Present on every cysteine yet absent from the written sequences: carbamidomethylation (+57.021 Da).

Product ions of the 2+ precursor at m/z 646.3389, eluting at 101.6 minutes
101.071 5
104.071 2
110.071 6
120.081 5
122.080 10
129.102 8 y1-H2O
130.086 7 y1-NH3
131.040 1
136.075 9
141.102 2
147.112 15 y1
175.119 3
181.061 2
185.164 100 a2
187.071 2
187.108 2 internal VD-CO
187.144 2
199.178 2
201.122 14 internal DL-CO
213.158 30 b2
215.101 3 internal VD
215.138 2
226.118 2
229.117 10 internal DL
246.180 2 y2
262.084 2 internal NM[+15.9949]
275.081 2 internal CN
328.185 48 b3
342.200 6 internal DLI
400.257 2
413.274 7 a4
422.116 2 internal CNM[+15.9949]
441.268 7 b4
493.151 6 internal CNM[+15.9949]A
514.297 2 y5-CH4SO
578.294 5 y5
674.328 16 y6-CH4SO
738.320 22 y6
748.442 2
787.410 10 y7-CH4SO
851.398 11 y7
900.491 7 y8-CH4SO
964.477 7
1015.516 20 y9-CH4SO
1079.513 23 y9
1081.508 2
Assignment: LVDLICNM[+15.9949]AVK
ID confidence: secure
Elemental formula: C55H98N14O17S2; Mass error: -3.4 ppm; Intensity explained: 85%; Measured neutral mass: 1290.663 Da

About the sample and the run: The sample: organism: marine phytoplankton community (marine metagenome); material: seawater particulate biomass on GFF filter; setting: coastal Antarctic surface ocean, shipboard incubation. The protease used was trypsin. Acquisition was done on Orbitrap Fusion.